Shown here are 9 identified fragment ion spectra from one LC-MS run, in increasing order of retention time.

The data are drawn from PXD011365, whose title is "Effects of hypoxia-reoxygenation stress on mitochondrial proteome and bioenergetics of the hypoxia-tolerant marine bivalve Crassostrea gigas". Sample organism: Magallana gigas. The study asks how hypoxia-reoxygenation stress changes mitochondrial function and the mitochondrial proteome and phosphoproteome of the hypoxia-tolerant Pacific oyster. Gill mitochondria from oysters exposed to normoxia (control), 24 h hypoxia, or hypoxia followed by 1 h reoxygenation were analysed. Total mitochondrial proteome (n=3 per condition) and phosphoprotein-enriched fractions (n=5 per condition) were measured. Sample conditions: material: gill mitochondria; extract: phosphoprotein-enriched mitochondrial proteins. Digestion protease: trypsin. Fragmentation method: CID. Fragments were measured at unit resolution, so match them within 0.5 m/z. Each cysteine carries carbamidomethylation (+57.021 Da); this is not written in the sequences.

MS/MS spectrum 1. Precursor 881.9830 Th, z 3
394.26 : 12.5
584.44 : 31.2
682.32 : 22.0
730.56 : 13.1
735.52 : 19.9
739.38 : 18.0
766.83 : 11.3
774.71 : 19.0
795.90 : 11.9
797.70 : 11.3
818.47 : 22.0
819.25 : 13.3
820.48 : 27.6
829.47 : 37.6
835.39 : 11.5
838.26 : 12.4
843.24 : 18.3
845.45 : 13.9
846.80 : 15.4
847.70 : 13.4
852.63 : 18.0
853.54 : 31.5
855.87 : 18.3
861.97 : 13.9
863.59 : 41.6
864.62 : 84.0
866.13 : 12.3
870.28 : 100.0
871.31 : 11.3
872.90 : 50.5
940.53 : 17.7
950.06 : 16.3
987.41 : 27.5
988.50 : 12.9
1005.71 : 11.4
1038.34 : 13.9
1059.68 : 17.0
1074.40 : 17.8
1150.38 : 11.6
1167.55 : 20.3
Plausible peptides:
1. CSENCDSSNICDQSTGFCQSCK 0.90
Interpreted peaks:
394.26 : 12.5 "y3"
584.44 : 31.2 "b10 2+"
682.32 : 22.0 "y5"
730.56 : 13.1 "y12-H2O 2+"
735.52 : 19.9 "n/a"
739.38 : 18.0 "y12 2+"
766.83 : 11.3 "n/a"
774.71 : 19.0 "n/a"
795.90 : 11.9 "y13 2+"
797.70 : 11.3 "n/a"
818.47 : 22.0 "n/a"
819.25 : 13.3 "n/a"
820.48 : 27.6 "b14-H2O 2+"
829.47 : 37.6 "y6"
835.39 : 11.5 "b7-H2O"
838.26 : 12.4 "n/a"
843.24 : 18.3 "n/a"
845.45 : 13.9 "n/a"
846.80 : 15.4 "n/a"
847.70 : 13.4 "n/a"
852.63 : 18.0 "n/a"
853.54 : 31.5 "n/a"
855.87 : 18.3 "n/a"
861.97 : 13.9 "n/a"
863.59 : 41.6 "n/a"
864.62 : 84.0 "n/a"
866.13 : 12.3 "n/a"
870.28 : 100.0 "n/a"
871.31 : 11.3 "n/a"
872.90 : 50.5 "n/a"
940.53 : 17.7 "n/a"
950.06 : 16.3 "n/a"
987.41 : 27.5 "y8"
988.50 : 12.9 "y8 isotope"
1005.71 : 11.4 "n/a"
1038.34 : 13.9 "n/a"
1059.68 : 17.0 "n/a"
1074.40 : 17.8 "y9"
1150.38 : 11.6 "n/a"
1167.55 : 20.3 "b10"

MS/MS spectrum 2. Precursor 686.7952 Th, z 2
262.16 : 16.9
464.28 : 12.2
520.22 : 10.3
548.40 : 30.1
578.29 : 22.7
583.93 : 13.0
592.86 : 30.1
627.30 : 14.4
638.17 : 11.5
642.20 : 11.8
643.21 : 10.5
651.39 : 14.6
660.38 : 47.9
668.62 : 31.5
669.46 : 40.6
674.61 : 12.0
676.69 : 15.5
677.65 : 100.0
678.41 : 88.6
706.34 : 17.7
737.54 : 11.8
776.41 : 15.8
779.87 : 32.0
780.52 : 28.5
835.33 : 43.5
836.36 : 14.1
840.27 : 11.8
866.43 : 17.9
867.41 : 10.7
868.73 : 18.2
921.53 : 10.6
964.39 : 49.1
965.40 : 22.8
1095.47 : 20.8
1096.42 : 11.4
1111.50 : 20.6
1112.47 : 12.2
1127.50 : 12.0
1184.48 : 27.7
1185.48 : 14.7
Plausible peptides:
1. STGYEEQNWMK 0.99
Interpreted peaks:
262.16 : 16.9 "n/a"
464.28 : 12.2 "y3"
520.22 : 10.3 "b5-H2O"
548.40 : 30.1 "n/a"
578.29 : 22.7 "y4"
583.93 : 13.0 "y9-H2O 2+"
592.86 : 30.1 "y9 2+"
627.30 : 14.4 "n/a"
638.17 : 11.5 "n/a"
642.20 : 11.8 "n/a"
643.21 : 10.5 "n/a"
651.39 : 14.6 "n/a"
660.38 : 47.9 "n/a"
668.62 : 31.5 "n/a"
669.46 : 40.6 "n/a"
674.61 : 12.0 "n/a"
676.69 : 15.5 "n/a"
677.65 : 100.0 "prec-H2O 2+"
678.41 : 88.6 "n/a"
706.34 : 17.7 "y5"
737.54 : 11.8 "n/a"
776.41 : 15.8 "n/a"
779.87 : 32.0 "n/a"
780.52 : 28.5 "n/a"
835.33 : 43.5 "y6"
836.36 : 14.1 "y6 isotope"
840.27 : 11.8 "n/a"
866.43 : 17.9 "n/a"
867.41 : 10.7 "n/a"
868.73 : 18.2 "n/a"
921.53 : 10.6 "n/a"
964.39 : 49.1 "y7"
965.40 : 22.8 "y7 isotope"
1095.47 : 20.8 "b9"
1096.42 : 11.4 "b9 isotope"
1111.50 : 20.6 "n/a"
1112.47 : 12.2 "n/a"
1127.50 : 12.0 "y8"
1184.48 : 27.7 "y9"
1185.48 : 14.7 "y9 isotope"

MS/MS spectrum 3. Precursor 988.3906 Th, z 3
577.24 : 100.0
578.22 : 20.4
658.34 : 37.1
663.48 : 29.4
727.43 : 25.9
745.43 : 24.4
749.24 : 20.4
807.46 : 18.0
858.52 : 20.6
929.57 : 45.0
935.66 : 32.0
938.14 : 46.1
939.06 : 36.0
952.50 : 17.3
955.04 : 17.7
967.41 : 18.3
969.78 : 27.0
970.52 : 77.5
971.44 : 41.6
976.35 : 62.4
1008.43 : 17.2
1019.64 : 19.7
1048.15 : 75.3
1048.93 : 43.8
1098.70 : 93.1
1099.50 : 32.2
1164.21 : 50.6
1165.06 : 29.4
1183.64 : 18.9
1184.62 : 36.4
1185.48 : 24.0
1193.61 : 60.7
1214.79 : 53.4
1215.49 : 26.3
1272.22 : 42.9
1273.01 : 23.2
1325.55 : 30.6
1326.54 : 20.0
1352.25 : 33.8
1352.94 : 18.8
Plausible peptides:
1. TGTCNTMTGYCTCKPGYSQTDPM[+15.9949]CR 0.85
Interpreted peaks:
577.24 : 100.0 "n/a"
578.22 : 20.4 "n/a"
658.34 : 37.1 "n/a"
663.48 : 29.4 "n/a"
727.43 : 25.9 "n/a"
745.43 : 24.4 "n/a"
749.24 : 20.4 "b7-NH3"
807.46 : 18.0 "n/a"
858.52 : 20.6 "n/a"
929.57 : 45.0 "n/a"
935.66 : 32.0 "n/a"
938.14 : 46.1 "n/a"
939.06 : 36.0 "n/a"
952.50 : 17.3 "n/a"
955.04 : 17.7 "y24 3+"
967.41 : 18.3 "n/a"
969.78 : 27.0 "n/a"
970.52 : 77.5 "n/a"
971.44 : 41.6 "n/a"
976.35 : 62.4 "n/a"
1008.43 : 17.2 "n/a"
1019.64 : 19.7 "n/a"
1048.15 : 75.3 "n/a"
1048.93 : 43.8 "n/a"
1098.70 : 93.1 "n/a"
1099.50 : 32.2 "n/a"
1164.21 : 50.6 "n/a"
1165.06 : 29.4 "n/a"
1183.64 : 18.9 "n/a"
1184.62 : 36.4 "n/a"
1185.48 : 24.0 "n/a"
1193.61 : 60.7 "n/a"
1214.79 : 53.4 "n/a"
1215.49 : 26.3 "y20 2+"
1272.22 : 42.9 "n/a"
1273.01 : 23.2 "n/a"
1325.55 : 30.6 "n/a"
1326.54 : 20.0 "n/a"
1352.25 : 33.8 "n/a"
1352.94 : 18.8 "y22 2+"

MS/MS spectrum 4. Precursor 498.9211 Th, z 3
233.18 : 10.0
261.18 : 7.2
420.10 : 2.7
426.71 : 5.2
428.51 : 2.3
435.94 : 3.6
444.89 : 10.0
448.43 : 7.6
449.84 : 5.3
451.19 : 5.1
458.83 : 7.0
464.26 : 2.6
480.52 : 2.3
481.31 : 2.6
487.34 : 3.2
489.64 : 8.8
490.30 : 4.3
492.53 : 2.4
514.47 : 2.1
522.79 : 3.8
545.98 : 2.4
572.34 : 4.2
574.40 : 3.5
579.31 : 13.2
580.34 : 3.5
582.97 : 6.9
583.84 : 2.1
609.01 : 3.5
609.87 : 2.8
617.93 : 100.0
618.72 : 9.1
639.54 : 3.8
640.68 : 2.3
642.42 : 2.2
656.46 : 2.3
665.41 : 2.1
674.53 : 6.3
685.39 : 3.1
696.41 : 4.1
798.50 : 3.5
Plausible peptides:
1. FLSGHNPYQLYR 0.99
Interpreted peaks:
233.18 : 10.0 "a2"
261.18 : 7.2 "b2"
420.10 : 2.7 "n/a"
426.71 : 5.2 "n/a"
428.51 : 2.3 "n/a"
435.94 : 3.6 "n/a"
444.89 : 10.0 "n/a"
448.43 : 7.6 "n/a"
449.84 : 5.3 "n/a"
451.19 : 5.1 "y3"
458.83 : 7.0 "b8 2+"
464.26 : 2.6 "n/a"
480.52 : 2.3 "n/a"
481.31 : 2.6 "n/a"
487.34 : 3.2 "n/a"
489.64 : 8.8 "n/a"
490.30 : 4.3 "n/a"
492.53 : 2.4 "n/a"
514.47 : 2.1 "n/a"
522.79 : 3.8 "b9 2+"
545.98 : 2.4 "y8 2+"
572.34 : 4.2 "n/a"
574.40 : 3.5 "y9 2+"
579.31 : 13.2 "y4"
580.34 : 3.5 "y4 isotope"
582.97 : 6.9 "n/a"
583.84 : 2.1 "n/a"
609.01 : 3.5 "n/a"
609.87 : 2.8 "n/a"
617.93 : 100.0 "y10 2+"
618.72 : 9.1 "n/a"
639.54 : 3.8 "n/a"
640.68 : 2.3 "n/a"
642.42 : 2.2 "n/a"
656.46 : 2.3 "n/a"
665.41 : 2.1 "n/a"
674.53 : 6.3 "y11 2+"
685.39 : 3.1 "n/a"
696.41 : 4.1 "n/a"
798.50 : 3.5 "n/a"

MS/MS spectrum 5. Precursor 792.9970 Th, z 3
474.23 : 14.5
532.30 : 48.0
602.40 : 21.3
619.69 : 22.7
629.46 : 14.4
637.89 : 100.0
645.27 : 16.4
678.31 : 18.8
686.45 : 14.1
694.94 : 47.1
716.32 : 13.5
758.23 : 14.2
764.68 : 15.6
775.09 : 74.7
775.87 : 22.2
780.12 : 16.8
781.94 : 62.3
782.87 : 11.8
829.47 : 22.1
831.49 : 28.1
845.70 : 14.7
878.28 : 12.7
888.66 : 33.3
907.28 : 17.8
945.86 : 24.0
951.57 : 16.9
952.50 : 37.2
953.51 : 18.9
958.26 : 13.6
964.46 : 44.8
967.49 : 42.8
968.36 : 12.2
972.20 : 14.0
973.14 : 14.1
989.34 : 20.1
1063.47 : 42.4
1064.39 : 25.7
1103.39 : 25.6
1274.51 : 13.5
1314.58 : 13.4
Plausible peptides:
1. CDVVQNLCNPNPCQNGAECK 0.90
Interpreted peaks:
474.23 : 14.5 "b4"
532.30 : 48.0 "y9 2+"
602.40 : 21.3 "b5"
619.69 : 22.7 "n/a"
629.46 : 14.4 "n/a"
637.89 : 100.0 "y11 2+"
645.27 : 16.4 "n/a"
678.31 : 18.8 "y6"
686.45 : 14.1 "n/a"
694.94 : 47.1 "y12 2+"
716.32 : 13.5 "b6"
758.23 : 14.2 "n/a"
764.68 : 15.6 "n/a"
775.09 : 74.7 "y13 2+"
775.87 : 22.2 "n/a"
780.12 : 16.8 "n/a"
781.94 : 62.3 "n/a"
782.87 : 11.8 "n/a"
829.47 : 22.1 "b7"
831.49 : 28.1 "y14 2+"
845.70 : 14.7 "n/a"
878.28 : 12.7 "n/a"
888.66 : 33.3 "y15 2+"
907.28 : 17.8 "b15 2+"
945.86 : 24.0 "n/a"
951.57 : 16.9 "n/a"
952.50 : 37.2 "y16 2+"
953.51 : 18.9 "n/a"
958.26 : 13.6 "n/a"
964.46 : 44.8 "n/a"
967.49 : 42.8 "n/a"
968.36 : 12.2 "n/a"
972.20 : 14.0 "n/a"
973.14 : 14.1 "n/a"
989.34 : 20.1 "b8"
1063.47 : 42.4 "y9"
1064.39 : 25.7 "y9 isotope"
1103.39 : 25.6 "b9"
1274.51 : 13.5 "y11"
1314.58 : 13.4 "b11"

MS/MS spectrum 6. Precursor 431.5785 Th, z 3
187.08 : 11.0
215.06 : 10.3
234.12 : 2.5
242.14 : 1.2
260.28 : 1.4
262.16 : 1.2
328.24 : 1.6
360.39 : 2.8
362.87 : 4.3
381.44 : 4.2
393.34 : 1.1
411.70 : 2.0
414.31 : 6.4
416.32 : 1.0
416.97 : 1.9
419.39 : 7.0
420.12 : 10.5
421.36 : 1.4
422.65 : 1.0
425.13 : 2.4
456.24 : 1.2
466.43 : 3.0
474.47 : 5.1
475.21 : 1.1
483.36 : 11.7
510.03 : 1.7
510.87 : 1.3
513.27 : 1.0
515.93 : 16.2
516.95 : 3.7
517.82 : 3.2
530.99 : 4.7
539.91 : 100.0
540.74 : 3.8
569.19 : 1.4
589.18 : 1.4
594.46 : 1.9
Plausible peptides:
1. DVLQITPHEIK 0.99
Interpreted peaks:
187.08 : 11.0 "a2"
215.06 : 10.3 "b2"
234.12 : 2.5 "n/a"
242.14 : 1.2 "n/a"
260.28 : 1.4 "n/a"
262.16 : 1.2 "n/a"
328.24 : 1.6 "n/a"
360.39 : 2.8 "n/a"
362.87 : 4.3 "y6 2+"
381.44 : 4.2 "n/a"
393.34 : 1.1 "n/a"
411.70 : 2.0 "n/a"
414.31 : 6.4 "n/a"
416.32 : 1.0 "n/a"
416.97 : 1.9 "n/a"
419.39 : 7.0 "y7 2+"
420.12 : 10.5 "n/a"
421.36 : 1.4 "n/a"
422.65 : 1.0 "n/a"
425.13 : 2.4 "n/a"
456.24 : 1.2 "n/a"
466.43 : 3.0 "n/a"
474.47 : 5.1 "n/a"
475.21 : 1.1 "n/a"
483.36 : 11.7 "y8 2+"
510.03 : 1.7 "n/a"
510.87 : 1.3 "n/a"
513.27 : 1.0 "n/a"
515.93 : 16.2 "n/a"
516.95 : 3.7 "n/a"
517.82 : 3.2 "n/a"
530.99 : 4.7 "y9-H2O 2+"
539.91 : 100.0 "y9 2+"
540.74 : 3.8 "n/a"
569.19 : 1.4 "n/a"
589.18 : 1.4 "n/a"
594.46 : 1.9 "n/a"

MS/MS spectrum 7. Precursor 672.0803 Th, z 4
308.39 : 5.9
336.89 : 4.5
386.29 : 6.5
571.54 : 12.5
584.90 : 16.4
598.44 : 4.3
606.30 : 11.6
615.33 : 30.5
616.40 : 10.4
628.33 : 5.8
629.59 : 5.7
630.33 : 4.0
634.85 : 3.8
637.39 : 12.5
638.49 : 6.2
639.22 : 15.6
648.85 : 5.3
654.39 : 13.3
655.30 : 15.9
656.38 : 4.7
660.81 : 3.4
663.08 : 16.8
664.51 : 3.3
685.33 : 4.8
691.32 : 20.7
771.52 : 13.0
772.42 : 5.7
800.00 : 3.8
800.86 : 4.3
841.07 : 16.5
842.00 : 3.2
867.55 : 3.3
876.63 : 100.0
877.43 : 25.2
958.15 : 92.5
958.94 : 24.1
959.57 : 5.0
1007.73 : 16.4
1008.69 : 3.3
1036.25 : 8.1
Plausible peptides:
1. TLTEHNSHVGYVDLGGAYVGPTQNR 0.90
Interpreted peaks:
308.39 : 5.9 "y5 2+"
336.89 : 4.5 "y6 2+"
386.29 : 6.5 "y7 2+"
571.54 : 12.5 "n/a"
584.90 : 16.4 "b17 3+"
598.44 : 4.3 "n/a"
606.30 : 11.6 "n/a"
615.33 : 30.5 "y5"
616.40 : 10.4 "y5 isotope"
628.33 : 5.8 "n/a"
629.59 : 5.7 "n/a"
630.33 : 4.0 "n/a"
634.85 : 3.8 "n/a"
637.39 : 12.5 "n/a"
638.49 : 6.2 "n/a"
639.22 : 15.6 "b18 3+"
648.85 : 5.3 "n/a"
654.39 : 13.3 "y6-H2O"
655.30 : 15.9 "y6-NH3"
656.38 : 4.7 "y6-NH3 isotope"
660.81 : 3.4 "b12-H2O 2+"
663.08 : 16.8 "n/a"
664.51 : 3.3 "n/a"
685.33 : 4.8 "n/a"
691.32 : 20.7 "b20 3+"
771.52 : 13.0 "y7"
772.42 : 5.7 "y7 isotope"
800.00 : 3.8 "n/a"
800.86 : 4.3 "n/a"
841.07 : 16.5 "b16 2+"
842.00 : 3.2 "n/a"
867.55 : 3.3 "b17-H2O 2+"
876.63 : 100.0 "b17 2+"
877.43 : 25.2 "n/a"
958.15 : 92.5 "b18 2+"
958.94 : 24.1 "n/a"
959.57 : 5.0 "n/a"
1007.73 : 16.4 "b19 2+"
1008.69 : 3.3 "n/a"
1036.25 : 8.1 "b20 2+"

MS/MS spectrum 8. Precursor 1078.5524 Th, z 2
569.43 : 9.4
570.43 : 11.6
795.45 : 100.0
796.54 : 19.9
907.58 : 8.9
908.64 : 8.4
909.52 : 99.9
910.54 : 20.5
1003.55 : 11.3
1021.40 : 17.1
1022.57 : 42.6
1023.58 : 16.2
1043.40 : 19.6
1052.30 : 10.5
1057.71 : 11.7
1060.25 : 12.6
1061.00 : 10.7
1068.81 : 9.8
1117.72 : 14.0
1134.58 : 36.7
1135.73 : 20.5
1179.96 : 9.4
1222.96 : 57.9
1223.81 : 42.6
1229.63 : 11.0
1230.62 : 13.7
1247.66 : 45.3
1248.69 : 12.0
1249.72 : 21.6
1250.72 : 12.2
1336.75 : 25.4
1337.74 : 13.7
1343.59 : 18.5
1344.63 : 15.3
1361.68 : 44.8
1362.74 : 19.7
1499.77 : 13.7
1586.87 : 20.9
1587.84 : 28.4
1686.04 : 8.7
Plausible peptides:
1. TQVAAVSYSNIINPEFQFK 0.99
Interpreted peaks:
569.43 : 9.4 "y4"
570.43 : 11.6 "b6"
795.45 : 100.0 "y6"
796.54 : 19.9 "y6 isotope"
907.58 : 8.9 "b9"
908.64 : 8.4 "n/a"
909.52 : 99.9 "y7"
910.54 : 20.5 "y7 isotope"
1003.55 : 11.3 "b10-H2O"
1021.40 : 17.1 "b10"
1022.57 : 42.6 "y8"
1023.58 : 16.2 "y8 isotope"
1043.40 : 19.6 "n/a"
1052.30 : 10.5 "n/a"
1057.71 : 11.7 "n/a"
1060.25 : 12.6 "n/a"
1061.00 : 10.7 "n/a"
1068.81 : 9.8 "n/a"
1117.72 : 14.0 "y9-H2O or b11-NH3"
1134.58 : 36.7 "b11"
1135.73 : 20.5 "n/a"
1179.96 : 9.4 "n/a"
1222.96 : 57.9 "n/a"
1223.81 : 42.6 "n/a"
1229.63 : 11.0 "b12-H2O"
1230.62 : 13.7 "b12-NH3"
1247.66 : 45.3 "b12"
1248.69 : 12.0 "b12 isotope"
1249.72 : 21.6 "y10"
1250.72 : 12.2 "y10 isotope"
1336.75 : 25.4 "y11"
1337.74 : 13.7 "y11 isotope"
1343.59 : 18.5 "n/a"
1344.63 : 15.3 "n/a"
1361.68 : 44.8 "b13"
1362.74 : 19.7 "b13 isotope"
1499.77 : 13.7 "y12"
1586.87 : 20.9 "y13"
1587.84 : 28.4 "b15"
1686.04 : 8.7 "n/a"

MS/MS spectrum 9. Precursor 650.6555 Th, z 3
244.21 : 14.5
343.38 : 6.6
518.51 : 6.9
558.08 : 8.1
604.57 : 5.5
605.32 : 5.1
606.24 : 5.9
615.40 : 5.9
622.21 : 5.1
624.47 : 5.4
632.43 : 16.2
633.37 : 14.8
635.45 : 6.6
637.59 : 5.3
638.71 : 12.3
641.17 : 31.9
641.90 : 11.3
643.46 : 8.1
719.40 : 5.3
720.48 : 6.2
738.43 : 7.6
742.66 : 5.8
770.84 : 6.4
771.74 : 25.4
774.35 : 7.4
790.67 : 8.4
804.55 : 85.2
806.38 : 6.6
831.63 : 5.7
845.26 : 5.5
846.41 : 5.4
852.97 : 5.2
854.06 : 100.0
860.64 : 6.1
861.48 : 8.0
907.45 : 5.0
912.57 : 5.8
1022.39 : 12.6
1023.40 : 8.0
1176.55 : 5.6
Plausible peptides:
1. ISAFVDEVDAEMSNVVPK 0.90
Interpreted peaks:
244.21 : 14.5 "y2"
343.38 : 6.6 "y3"
518.51 : 6.9 "n/a"
558.08 : 8.1 "n/a"
604.57 : 5.5 "n/a"
605.32 : 5.1 "a6"
606.24 : 5.9 "n/a"
615.40 : 5.9 "b6-H2O"
622.21 : 5.1 "n/a"
624.47 : 5.4 "n/a"
632.43 : 16.2 "n/a"
633.37 : 14.8 "n/a"
635.45 : 6.6 "n/a"
637.59 : 5.3 "n/a"
638.71 : 12.3 "n/a"
641.17 : 31.9 "n/a"
641.90 : 11.3 "n/a"
643.46 : 8.1 "y6"
719.40 : 5.3 "n/a"
720.48 : 6.2 "n/a"
738.43 : 7.6 "n/a"
742.66 : 5.8 "n/a"
770.84 : 6.4 "n/a"
771.74 : 25.4 "n/a"
774.35 : 7.4 "y7"
790.67 : 8.4 "n/a"
804.55 : 85.2 "b15 2+"
806.38 : 6.6 "n/a"
831.63 : 5.7 "n/a"
845.26 : 5.5 "n/a"
846.41 : 5.4 "n/a"
852.97 : 5.2 "n/a"
854.06 : 100.0 "b16 2+"
860.64 : 6.1 "n/a"
861.48 : 8.0 "b8"
907.45 : 5.0 "n/a"
912.57 : 5.8 "n/a"
1022.39 : 12.6 "n/a"
1023.40 : 8.0 "n/a"
1176.55 : 5.6 "b11"